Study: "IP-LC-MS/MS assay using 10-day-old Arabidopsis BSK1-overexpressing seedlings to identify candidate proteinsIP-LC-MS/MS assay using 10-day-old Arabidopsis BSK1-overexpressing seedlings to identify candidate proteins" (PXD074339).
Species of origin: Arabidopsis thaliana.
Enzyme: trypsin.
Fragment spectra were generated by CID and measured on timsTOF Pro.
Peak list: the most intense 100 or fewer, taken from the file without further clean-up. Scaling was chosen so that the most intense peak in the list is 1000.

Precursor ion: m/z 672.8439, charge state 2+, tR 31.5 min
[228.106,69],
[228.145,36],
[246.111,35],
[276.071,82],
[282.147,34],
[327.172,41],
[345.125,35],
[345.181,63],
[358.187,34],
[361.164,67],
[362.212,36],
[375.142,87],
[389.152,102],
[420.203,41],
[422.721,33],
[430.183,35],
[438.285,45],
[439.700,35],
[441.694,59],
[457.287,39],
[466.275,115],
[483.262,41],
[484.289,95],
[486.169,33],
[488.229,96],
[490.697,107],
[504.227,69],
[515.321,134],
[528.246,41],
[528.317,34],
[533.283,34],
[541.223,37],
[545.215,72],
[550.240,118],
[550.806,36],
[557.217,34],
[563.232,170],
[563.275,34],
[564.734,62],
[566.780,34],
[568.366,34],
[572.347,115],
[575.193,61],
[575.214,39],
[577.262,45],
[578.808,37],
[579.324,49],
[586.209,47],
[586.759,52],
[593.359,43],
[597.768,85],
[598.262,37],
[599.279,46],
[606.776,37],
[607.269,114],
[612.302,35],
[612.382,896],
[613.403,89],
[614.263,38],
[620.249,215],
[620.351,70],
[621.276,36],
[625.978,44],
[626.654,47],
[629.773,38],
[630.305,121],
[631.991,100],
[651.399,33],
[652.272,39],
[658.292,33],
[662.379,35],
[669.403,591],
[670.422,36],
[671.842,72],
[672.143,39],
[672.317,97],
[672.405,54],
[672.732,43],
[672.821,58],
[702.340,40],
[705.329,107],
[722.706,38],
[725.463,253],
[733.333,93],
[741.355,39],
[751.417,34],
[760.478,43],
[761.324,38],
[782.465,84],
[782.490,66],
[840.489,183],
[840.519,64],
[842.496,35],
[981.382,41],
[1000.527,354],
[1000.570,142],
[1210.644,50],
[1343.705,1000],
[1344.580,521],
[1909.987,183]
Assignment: (+57.02)-STVC(+57.02)DIPPTGLK (prob. 0.70)
Measured neutral mass: 1343.673 Da
Labelled peaks: 246.11: b2; 327.17: b3-H2O; 345.18: b3; 389.15: int(C(+57.02)DI); 466.28: int(PPTGL); 515.32: y5; 612.38: y6; 620.25: b5; 705.33: a6; 725.46: y7; 733.33: b6; 840.49: y8; 1000.53: y9